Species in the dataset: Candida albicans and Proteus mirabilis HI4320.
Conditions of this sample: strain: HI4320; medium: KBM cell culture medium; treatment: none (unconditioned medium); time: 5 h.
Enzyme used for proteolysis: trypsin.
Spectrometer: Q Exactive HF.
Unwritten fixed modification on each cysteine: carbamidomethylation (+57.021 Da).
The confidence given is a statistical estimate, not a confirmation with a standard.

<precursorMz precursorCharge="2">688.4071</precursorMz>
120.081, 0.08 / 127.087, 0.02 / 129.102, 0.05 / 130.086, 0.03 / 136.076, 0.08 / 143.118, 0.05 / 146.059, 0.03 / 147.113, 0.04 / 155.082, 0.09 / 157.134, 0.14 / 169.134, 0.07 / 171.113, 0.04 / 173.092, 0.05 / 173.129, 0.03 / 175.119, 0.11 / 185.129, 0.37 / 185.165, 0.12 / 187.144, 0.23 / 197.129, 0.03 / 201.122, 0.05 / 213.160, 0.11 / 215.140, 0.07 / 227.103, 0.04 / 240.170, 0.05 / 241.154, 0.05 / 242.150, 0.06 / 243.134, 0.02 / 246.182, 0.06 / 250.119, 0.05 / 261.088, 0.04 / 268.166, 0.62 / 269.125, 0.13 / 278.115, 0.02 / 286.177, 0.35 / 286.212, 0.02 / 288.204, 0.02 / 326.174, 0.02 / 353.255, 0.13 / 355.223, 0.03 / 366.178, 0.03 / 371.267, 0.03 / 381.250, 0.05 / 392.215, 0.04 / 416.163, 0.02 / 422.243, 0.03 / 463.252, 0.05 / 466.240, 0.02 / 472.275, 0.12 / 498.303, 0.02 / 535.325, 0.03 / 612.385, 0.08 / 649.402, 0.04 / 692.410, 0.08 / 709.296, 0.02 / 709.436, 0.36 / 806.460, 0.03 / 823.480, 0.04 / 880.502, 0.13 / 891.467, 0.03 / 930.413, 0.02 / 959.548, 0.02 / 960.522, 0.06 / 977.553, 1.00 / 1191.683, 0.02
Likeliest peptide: LATIPGNPPNLLR (99%)
Modifications: none
Theoretical neutral mass: 1374.7983 Da
Explained intensity: 71%
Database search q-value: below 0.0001
Species: Proteus mirabilis
Neutral mass: 1374.800 Da
Identified fragments: 127.087: internal PG-CO, 155.082: internal PG, 157.134: a2, 173.092: internal AT, 175.119: y1, 185.129: b2, 187.144: internal TI-CO, 197.129: internal TI-H2O, 215.140: internal TI, 268.166: b3-H2O, 269.125: internal PGN, 286.177: b3, 288.204: y2, 355.223: y6^2+, 366.178: internal PGNP, 381.250: b4-H2O, 422.243: internal PPNL, 498.303: y4-NH3, 535.325: b6-H2O, 612.385: y5, 692.410: y6-NH3, 709.436: y6, 806.460: y7-NH3, 823.480: y7, 880.502: y8, 960.522: y9-NH3, 977.553: y9, 1191.683: y11